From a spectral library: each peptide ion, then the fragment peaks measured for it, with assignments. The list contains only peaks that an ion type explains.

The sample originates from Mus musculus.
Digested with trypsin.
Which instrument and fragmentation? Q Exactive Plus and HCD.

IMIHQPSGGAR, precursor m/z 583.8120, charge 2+
(544.285,999) [y6] (86.097,820) [L/I immonium] (110.072,564) [H immonium] (672.346,410) [y7] (405.206,401) [y8 2+]
(809.401,390) [y8] (245.133,336) [b2] (175.119,204) [y1] (217.137,195) [a2] (101.071,192) [Q immonium]
(623.335,191) [b5] (84.045,147) [Q-NH3 immonium] (467.279,135) [a4] (379.211,130) [IHQ internal] (922.477,118) [y9]
(510.250,85) [MIHQ internal] (495.278,84) [b4] (158.094,77) [y1-NH3] (453.241,71) [y9-NH3 2+] (104.053,64) [M immonium]
Confidence: very strong

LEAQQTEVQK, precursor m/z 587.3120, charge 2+
(215.140,999) [a2] (243.135,956) [b2] (86.097,920) [L/I immonium] (931.488,772) [y8] (129.103,766) [y1-H2O]
(102.056,730) [E immonium] (732.393,442) [y6] (147.113,386) [y1] (130.087,367) [y1-NH3] (84.081,327) [K-NH3 immonium]
(604.330,289) [y5] (84.045,250) [E-H2O immonium] (101.072,240) [Q immonium] (860.452,199) [y7] (374.241,188) [y3]
(314.170,185) [b3] (258.146,170) [y2-NH3] (715.361,119) [y6-NH3] (275.172,119) [y2] (570.292,87) [b5]
Confidence: very strong

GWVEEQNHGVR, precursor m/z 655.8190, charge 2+
(244.109,999) [b2] (216.113,627) [a2] (968.463,376) [y8] (175.120,235) [y1] (1067.515,206) [y9]
(534.265,201) [y9 2+] (110.072,123) [H immonium] (647.309,123) [precursor-NH3 2+] (710.368,117) [y6] (582.309,117) [y5]
(839.406,114) [y7]
Confidence: very strong